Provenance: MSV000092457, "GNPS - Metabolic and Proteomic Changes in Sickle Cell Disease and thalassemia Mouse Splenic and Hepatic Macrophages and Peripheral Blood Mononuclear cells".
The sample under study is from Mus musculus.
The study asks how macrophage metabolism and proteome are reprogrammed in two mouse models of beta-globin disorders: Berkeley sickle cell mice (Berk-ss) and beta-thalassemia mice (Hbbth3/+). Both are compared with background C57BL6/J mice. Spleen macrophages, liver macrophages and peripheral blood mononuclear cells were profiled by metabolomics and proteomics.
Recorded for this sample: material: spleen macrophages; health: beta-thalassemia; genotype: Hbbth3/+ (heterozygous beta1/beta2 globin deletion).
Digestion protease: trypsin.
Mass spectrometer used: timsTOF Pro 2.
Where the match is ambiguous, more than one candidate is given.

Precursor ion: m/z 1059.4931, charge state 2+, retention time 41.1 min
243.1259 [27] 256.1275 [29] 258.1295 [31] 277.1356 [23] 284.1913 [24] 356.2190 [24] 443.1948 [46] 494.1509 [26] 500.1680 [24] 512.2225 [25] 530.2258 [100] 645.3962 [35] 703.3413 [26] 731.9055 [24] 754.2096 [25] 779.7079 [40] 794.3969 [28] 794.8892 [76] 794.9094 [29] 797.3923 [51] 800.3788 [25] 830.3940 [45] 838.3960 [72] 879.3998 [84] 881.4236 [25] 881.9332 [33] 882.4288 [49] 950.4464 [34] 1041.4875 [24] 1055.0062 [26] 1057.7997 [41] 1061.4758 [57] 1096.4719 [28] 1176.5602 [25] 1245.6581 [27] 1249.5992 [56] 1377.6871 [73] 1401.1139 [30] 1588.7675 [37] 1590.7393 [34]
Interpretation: C(pyrocam)LSVSPGGQWLASGSDDGTLK, 35%
Measured neutral mass: 2116.972 Da
Identified fragments: y9 879.3998, y10 950.4464, y12 1249.5992, y13 1377.6871, y16 1588.7675, y16++ 794.8892, y17++ 838.3960, b4 443.1948, b5 530.2258, b5-H2O 512.2225